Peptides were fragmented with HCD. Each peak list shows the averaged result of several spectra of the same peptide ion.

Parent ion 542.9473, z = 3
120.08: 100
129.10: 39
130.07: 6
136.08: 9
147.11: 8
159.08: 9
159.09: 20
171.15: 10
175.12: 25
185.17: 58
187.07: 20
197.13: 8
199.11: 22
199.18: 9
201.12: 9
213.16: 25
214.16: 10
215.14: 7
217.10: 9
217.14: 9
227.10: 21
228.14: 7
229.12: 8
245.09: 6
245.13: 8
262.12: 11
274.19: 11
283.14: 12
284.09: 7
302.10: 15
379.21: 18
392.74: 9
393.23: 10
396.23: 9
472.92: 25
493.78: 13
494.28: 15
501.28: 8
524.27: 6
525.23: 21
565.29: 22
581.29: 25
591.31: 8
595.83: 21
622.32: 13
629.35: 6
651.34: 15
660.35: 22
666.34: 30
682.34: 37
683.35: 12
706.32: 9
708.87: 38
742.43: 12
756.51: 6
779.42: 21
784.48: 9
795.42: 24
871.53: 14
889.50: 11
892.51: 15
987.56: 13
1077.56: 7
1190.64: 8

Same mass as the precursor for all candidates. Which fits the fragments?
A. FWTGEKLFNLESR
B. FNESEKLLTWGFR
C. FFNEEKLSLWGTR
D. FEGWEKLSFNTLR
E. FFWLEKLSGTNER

B, i.e. FNESEKLLTWGFR. Looking at matched b and y ions, we get 2 for A, 7 for B, 1 for C, 1 for D and 1 for E.

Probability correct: 0.99
What each peak is: 120.08: immonium F, 159.09: immonium W, 175.12: y1+, 245.09: b2-NH3+, 262.12: b2+, 379.21: y3+, 565.29: y4+, 666.34: y5+, 779.42: y6+, 892.51: y7+